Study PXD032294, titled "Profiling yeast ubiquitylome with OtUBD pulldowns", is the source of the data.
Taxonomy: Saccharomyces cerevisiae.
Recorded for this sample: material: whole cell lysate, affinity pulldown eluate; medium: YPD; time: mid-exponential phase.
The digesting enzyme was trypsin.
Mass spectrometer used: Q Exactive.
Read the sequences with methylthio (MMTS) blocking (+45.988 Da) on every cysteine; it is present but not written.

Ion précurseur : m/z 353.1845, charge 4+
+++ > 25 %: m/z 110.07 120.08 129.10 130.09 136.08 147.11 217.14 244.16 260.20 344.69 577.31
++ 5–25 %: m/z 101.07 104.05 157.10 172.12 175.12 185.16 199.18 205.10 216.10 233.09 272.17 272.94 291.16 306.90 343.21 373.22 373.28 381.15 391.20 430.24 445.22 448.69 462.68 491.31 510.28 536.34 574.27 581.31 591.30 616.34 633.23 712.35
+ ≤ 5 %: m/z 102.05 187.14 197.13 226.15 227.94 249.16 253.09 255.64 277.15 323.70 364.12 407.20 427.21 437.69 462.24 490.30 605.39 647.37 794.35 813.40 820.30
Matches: {"LNEHDHQYLIK": "90%"}
Formula: C63H96N18O19
Monoisotopic mass: 1408.7099 Da
Precursor mass error: -0.7 ppm
Explained intensity: 41%
Protein match: ER membrane protein complex subunit 1 (EMC1, P25574)
Species: Saccharomyces cerevisiae
Stretches of unproven order: L1-Q7
Marked peaks: y1 +K 147.11; y2 +I 260.20; y3 +L 373.28; y3++ 187.14; y4 +Y 536.34; b7++ 437.69; y1-H2O 129.10; y1-NH3 130.09; internal-NEH 381.15; Q immonium 101.07; E immonium 102.05; H immonium 110.07; Y immonium 136.08